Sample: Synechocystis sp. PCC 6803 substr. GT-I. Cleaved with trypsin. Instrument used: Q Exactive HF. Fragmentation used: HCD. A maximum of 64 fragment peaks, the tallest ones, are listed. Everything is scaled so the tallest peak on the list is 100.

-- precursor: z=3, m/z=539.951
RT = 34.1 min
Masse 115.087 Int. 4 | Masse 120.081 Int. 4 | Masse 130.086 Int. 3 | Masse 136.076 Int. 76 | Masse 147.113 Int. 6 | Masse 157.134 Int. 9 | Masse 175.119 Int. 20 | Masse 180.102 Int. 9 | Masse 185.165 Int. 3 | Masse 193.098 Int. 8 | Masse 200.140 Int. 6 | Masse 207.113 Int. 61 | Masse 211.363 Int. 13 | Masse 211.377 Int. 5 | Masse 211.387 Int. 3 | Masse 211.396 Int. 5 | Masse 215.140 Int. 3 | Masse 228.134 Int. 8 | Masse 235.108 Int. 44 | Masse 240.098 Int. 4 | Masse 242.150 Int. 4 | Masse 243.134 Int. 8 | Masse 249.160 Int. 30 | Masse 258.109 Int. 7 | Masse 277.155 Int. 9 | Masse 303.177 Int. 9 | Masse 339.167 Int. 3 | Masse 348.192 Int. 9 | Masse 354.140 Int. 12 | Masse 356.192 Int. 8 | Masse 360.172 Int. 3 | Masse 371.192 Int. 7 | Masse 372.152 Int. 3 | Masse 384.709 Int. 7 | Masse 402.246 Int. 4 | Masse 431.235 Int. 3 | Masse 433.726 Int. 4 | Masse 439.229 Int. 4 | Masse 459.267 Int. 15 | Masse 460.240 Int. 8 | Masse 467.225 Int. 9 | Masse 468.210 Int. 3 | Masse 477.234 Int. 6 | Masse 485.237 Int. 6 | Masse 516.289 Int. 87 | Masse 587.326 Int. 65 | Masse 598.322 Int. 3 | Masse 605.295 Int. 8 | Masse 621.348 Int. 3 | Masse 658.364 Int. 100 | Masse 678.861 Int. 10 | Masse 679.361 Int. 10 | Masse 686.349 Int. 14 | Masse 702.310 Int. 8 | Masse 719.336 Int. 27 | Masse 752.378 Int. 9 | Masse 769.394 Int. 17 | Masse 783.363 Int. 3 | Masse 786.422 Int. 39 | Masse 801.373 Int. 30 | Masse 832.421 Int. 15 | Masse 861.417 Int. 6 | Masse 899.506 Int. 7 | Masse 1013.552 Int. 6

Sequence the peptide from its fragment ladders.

Given a precursor m/z of 539.951 and a charge of 3+, the neutral mass equals 1616.831 Da.

For the y series, read from the C-terminus and start from water plus a proton (19.018):
y1 175.119: +156.101 = R
y2 303.177: +128.058 = Q
y3 402.246: +99.069 = V
y4 459.267: +57.021 = G
y5 516.289: +57.022 = G
y6 587.326: +71.037 = A
y7 658.364: +71.038 = A
y8 786.422: +128.058 = Q
y9 899.506: +113.084 = L/I
y10 1013.552: +114.046 = N
From: last y ion; to: whole peptide (MH+); difference: 604.29 = an unresolved gap

The b ladder begins at 1.007 (a proton) and is read from the N-terminus:
b2 235.108: +234.101 = perhaps A + Y, or F + S, or H + P (order unknown)
b3 348.192: +113.084 = L/I
b4 477.234: +129.042 = E
b5 605.295: +128.061 = Q
b6 719.336: +114.041 = N
b7 832.421: +113.085 = L/I

So far the sequence reads {234.101}LEQNLQAAGGVQR, with masses in place of the unread parts. Each L may be isoleucine.

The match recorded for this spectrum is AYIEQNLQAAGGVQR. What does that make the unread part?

234.101: AY, 234.100 by calculation
The whole peptide comes to 1616.827 Da, against 1616.831 measured.

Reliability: confident
Explained peaks: Y immonium (136.08) | y1 (175.12) | internal-NL-CO (200.14) | a2 (207.11) | internal-IE-CO (215.14) | internal-NL (228.13) | b2 (235.11) | internal-EQ-H2O (240.10) | internal-LQ (242.15) | internal-IE (243.13) | internal-YI-CO (249.16) | internal-EQ (258.11) | internal-YI (277.16) | y2 (303.18) | b3 (348.19) | internal-EQN-H2O (354.14) | internal-QNL (356.19) | internal-IEQ (371.19) | internal-EQN (372.15) | y3 (402.25) | y4 (459.27) | b4 (477.23) | internal-IEQN (485.24) | y5 (516.29) | y6 (587.33) | b5 (605.30) | y7 (658.36) | b6-NH3 (702.31) | b6 (719.34) | y8-NH3 (769.39) | y8 (786.42) | b7 (832.42) | y9 (899.51) | y10 (1013.55)